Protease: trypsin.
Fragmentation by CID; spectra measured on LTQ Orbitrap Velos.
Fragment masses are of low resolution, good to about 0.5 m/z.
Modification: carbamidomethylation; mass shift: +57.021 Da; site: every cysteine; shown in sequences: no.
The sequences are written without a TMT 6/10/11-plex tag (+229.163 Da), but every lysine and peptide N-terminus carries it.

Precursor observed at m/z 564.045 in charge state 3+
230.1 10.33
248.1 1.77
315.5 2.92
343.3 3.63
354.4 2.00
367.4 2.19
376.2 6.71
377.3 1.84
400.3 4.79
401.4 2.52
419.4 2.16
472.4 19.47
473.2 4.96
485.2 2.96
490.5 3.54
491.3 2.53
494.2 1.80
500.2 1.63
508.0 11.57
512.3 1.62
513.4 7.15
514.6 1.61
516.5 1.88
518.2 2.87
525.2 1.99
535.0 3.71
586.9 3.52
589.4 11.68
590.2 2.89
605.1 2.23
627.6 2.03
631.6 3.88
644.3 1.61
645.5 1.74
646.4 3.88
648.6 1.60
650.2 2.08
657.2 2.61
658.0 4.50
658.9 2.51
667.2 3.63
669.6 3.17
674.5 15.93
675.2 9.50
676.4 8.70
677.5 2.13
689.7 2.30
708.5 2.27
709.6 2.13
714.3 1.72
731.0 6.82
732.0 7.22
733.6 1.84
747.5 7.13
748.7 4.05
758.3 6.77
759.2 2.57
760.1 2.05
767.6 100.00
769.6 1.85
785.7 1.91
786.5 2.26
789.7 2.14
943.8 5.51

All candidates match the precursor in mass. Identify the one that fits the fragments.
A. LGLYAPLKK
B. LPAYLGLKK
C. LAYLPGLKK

LGLYAPLKK, choice A.

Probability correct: 0.99
Annotated peaks:
* 343.3 = b(1)
* 376.2 = y(1)
* 377.3 = y(1) isotope
* 400.3 = b(2)
* 472.4 = y(4)²⁺
* 508.0 = y(5)²⁺
* 513.4 = b(3)
* 514.6 = b(3) isotope
* 589.4 = y(6)²⁺
* 658.0 = b(8)²⁺
* 674.5 = y(8)²⁺
* 747.5 = b(5)
* 943.8 = y(4)